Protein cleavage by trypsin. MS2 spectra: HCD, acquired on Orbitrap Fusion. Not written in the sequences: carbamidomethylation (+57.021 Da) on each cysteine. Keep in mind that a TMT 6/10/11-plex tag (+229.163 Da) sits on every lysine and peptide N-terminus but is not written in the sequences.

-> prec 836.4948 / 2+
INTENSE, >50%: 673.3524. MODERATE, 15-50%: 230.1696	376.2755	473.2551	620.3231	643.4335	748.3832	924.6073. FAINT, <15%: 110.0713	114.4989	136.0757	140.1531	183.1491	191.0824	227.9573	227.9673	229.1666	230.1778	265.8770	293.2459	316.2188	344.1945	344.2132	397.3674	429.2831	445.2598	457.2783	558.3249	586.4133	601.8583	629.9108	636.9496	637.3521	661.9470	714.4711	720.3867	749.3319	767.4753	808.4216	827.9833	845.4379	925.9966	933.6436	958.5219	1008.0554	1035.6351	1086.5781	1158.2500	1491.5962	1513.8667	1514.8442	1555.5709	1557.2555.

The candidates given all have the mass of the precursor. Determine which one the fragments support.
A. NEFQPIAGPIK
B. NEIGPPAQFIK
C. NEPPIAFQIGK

It's A: NEFQPIAGPIK.

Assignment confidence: high
Annotated peaks: y1 (376.28), y3 (586.41), y4 (643.43), y5 (714.47), y7 (924.61), b1 (344.21), b2 (473.26), b3 (620.32), b4 (748.38), b5 (845.44), b6 (958.52), b8 (1086.58), y8-17 (1035.64), a1 (316.22), a2 (445.26), a4 (720.39), parent-17^2 (827.98), tag ion (230.17)